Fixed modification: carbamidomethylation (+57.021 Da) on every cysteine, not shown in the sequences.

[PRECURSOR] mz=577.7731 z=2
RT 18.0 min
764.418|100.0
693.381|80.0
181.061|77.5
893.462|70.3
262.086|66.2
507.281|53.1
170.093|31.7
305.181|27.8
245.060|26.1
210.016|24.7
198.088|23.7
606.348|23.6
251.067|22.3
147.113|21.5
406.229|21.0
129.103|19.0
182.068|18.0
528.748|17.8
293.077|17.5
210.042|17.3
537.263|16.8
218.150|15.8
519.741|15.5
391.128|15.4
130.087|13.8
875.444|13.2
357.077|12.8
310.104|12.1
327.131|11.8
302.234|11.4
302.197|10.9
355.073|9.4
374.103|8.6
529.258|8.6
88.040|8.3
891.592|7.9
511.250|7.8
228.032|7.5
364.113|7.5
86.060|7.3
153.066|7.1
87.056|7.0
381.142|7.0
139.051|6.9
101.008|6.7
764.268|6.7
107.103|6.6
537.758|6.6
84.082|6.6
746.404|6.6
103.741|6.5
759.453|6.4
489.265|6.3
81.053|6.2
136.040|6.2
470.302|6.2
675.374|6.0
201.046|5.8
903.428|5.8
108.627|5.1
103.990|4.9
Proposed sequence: NM(+15.99)EASVTTSAK
Est. probability: 99%
Also possible: none
Calculated monoisotopic mass: 1153.5285 Da
Precursor error: +2.7 ppm
Interpreted peaks: {"y1": 147.113, "y2": 218.150, "y3": 305.181, "y4": 406.229, "y5": 507.281, "y6": 606.348, "y7": 693.381, "y8": 764.418, "y9": 893.462, "b2": 262.086, "b3": 391.128, "y1-H2O": 129.103, "y1-NH3": 130.087, "y5-H2O": 489.265, "y7-H2O": 675.374, "y8-H2O": 746.404, "y9-H2O": 875.444, "b2-CH4SO": 198.088, "b2-NH3": 245.060, "b3-CH4SO": 327.131, "b3-NH3": 374.103, "a1": 87.056, "immonium K-NH3": 84.082}

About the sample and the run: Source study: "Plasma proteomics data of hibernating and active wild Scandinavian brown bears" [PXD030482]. Material from Ursus arctos arctos was analysed. Sample details: material: blood plasma (EDTA); extract: 50K MWCO filter permeate. Protein digestion was performed with trypsin. Mass spectrometer: Q Exactive HF. Fragmentation method: HCD.